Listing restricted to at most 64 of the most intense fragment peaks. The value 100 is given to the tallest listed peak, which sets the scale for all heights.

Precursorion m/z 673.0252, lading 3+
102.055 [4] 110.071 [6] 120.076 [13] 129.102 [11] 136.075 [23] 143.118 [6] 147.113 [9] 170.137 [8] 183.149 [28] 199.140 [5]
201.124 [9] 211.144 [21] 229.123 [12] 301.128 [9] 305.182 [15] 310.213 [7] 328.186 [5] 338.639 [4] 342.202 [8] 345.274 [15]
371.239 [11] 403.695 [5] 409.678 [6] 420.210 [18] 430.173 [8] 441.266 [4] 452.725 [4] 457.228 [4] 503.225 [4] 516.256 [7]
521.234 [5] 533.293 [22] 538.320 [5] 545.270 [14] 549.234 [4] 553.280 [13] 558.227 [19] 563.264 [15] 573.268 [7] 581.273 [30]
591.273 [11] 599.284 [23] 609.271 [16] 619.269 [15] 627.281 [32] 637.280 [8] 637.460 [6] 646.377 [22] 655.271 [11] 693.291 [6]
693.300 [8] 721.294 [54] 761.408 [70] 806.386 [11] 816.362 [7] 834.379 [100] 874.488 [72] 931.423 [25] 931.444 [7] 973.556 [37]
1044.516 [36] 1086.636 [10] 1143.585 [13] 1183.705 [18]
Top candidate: YHEQYLPLVIDIIDSAK (99%)
Chemical formula: C94H145N21O28; Intensity explained: 67%; Bonds covered: 14 of 16
What each peak is:
102.055  E immonium
110.071  H immonium
129.102  y1-H2O
136.075  Y immonium
147.113  y1
183.149  internal LP-CO
201.124  y2-NH3
211.144  internal LP
301.128  b2
305.182  y3
310.213  internal PLV
328.186  internal VID
342.202  internal IDI
420.210  y4
430.173  b3
457.228  internal DIID
533.293  y5
538.320  internal PLVID
558.227  b4
646.377  y6
693.300  a5
721.294  b5
761.408  y7
806.386  a6
816.362  b6-H2O
834.379  b6
874.488  y8
931.423  b7
973.556  y9
1044.516  b8
1086.636  y10
1143.585  b9

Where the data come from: Proteins were cut into peptides with trypsin.